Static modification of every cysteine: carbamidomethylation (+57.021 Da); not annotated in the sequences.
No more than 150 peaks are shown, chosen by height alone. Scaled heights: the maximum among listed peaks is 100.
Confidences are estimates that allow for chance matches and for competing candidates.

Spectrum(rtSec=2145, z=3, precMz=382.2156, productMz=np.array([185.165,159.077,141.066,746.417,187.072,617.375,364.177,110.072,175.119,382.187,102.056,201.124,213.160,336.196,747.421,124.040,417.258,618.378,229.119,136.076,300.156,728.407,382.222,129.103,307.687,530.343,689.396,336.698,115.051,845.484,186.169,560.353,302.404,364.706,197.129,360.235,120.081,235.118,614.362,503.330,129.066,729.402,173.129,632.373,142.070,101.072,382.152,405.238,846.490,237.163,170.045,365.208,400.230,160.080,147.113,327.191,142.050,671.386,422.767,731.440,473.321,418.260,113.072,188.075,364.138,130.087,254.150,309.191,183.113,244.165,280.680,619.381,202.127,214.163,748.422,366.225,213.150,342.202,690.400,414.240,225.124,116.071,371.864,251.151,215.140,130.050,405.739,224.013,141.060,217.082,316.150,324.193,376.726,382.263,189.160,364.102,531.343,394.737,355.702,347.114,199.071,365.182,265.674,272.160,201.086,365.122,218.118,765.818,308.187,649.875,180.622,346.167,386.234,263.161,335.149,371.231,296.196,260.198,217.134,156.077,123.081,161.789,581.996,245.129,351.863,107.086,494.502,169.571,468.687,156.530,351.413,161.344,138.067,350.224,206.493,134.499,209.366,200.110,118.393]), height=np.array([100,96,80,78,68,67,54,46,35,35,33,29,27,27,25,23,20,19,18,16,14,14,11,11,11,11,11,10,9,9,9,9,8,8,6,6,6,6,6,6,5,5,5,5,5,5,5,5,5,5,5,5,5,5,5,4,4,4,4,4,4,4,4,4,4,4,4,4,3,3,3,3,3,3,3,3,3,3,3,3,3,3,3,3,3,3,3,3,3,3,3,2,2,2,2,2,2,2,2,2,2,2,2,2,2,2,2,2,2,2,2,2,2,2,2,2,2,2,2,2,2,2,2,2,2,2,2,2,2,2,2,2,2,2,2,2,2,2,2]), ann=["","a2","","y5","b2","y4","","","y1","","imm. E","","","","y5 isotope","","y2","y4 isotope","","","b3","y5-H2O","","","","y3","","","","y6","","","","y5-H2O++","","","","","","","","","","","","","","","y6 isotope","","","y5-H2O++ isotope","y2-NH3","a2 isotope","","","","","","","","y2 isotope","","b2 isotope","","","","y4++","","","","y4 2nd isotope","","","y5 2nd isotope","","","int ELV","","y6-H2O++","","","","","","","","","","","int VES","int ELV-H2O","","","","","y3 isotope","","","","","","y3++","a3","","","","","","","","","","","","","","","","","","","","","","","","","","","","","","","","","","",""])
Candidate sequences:
#1 GELVESLK[+114.0429]R (prob. 0.99)
Chemical formula: C48H85N15O17; Theoretical neutral mass: 1143.6248 Da; Mass error: +0.2 ppm; Matched intensity: 40%; Backbone bonds with an ion: 7 of 8; From protein: Lipid droplet-regulating VLDL assembly factor AUP1 (AUP1, Q9Y679); Residues: 136-144; Neutral mass: 1143.625 Da; Residues whose order the peaks leave open: G1-E2

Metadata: In terms of species, the sample is from Homo sapiens. Sample conditions: strain: U2OS; material: cells; treatment: MG132 (proteasome inhibitor); dose: 10 µM; time: 4 h; medium: DMEM with 10% fetal bovine serum; extract: diGly (K-ε-GG) antibody enrichment; fraction: pool P2. Protease used: trypsin. Run on Q Exactive, fragmented with HCD.